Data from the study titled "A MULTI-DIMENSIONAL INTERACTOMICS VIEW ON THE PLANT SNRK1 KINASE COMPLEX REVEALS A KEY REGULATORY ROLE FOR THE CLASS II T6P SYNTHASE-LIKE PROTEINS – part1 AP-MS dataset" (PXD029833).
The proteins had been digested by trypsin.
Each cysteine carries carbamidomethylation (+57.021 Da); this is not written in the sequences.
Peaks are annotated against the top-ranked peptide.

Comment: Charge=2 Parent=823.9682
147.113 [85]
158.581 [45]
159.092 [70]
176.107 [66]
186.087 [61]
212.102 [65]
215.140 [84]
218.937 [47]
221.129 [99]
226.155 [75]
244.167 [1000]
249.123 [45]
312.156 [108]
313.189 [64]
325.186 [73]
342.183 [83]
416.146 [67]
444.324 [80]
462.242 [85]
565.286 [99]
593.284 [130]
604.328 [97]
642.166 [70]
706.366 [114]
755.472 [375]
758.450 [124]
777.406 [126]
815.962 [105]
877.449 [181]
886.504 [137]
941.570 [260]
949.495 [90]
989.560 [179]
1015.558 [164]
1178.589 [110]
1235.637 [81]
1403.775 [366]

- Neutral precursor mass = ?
  Evaluating 2 × (m/z − 1.00728) gives 1645.922 Da.

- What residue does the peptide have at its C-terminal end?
  Lysine, i.e. K.

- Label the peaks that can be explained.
  y1 = 147.113, y2 = 244.167, y9 = 941.570, y14++ = 758.450, b3 = 342.183, b5 = 593.284, b6 = 706.366, b7 = 777.406, b9 = 989.560, b13 = 1403.775, y2-H2O = 226.155, internal PLN = 325.186

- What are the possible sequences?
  {"MPLNHLALVSVLDPK": "confident"}